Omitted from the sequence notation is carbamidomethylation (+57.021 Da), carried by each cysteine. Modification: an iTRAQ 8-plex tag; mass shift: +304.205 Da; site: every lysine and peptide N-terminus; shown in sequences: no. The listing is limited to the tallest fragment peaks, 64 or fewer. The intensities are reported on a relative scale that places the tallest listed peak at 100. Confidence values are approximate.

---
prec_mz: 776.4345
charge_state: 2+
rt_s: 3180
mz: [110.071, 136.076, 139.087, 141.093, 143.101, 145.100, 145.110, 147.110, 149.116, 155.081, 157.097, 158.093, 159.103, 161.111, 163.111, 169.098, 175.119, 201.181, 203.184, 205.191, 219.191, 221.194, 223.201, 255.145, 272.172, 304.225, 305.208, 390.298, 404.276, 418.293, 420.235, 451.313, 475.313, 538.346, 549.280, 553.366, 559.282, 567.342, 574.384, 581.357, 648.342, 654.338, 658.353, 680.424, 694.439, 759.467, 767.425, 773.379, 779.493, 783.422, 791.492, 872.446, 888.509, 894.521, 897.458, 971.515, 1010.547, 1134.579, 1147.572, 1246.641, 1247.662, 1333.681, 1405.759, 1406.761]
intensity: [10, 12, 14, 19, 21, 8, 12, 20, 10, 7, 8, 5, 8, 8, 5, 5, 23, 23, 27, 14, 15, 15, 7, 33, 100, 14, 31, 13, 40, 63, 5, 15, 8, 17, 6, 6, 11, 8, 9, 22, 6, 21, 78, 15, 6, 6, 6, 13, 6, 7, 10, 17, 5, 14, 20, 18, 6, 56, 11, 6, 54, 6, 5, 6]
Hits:
1. IYVVDVGTEPR, 99%
Modified residues: only the fixed ones
Chemical formula: C63[13C]7H114N17[15N]O21
Calculated monoisotopic mass: 1550.8611 Da
Precursor mass error: -4.3 ppm
Cleavages seen: 8 of 10
Measured neutral mass: 1550.854 Da
Fragment annotation: y2 = 272.172, y6 = 658.353, b1 = 418.293, y10 = 1134.579, y2-NH3 = 255.145, y1 = 175.119, b2 = 581.357, y9 = 971.515, y8 = 872.446, b3 = 680.424, b5 = 894.521, y7 = 773.379, a1 = 390.298, immonium Y = 136.076, y5 = 559.282, internal VG = 157.097, a2 = 553.366, prec-H2O++ = 767.425, b4 = 779.493, y1-NH3 = 158.093

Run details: The sample was obtained from Sus scrofa domesticus. The digestion used trypsin. Which instrument and fragmentation? Orbitrap Fusion and HCD.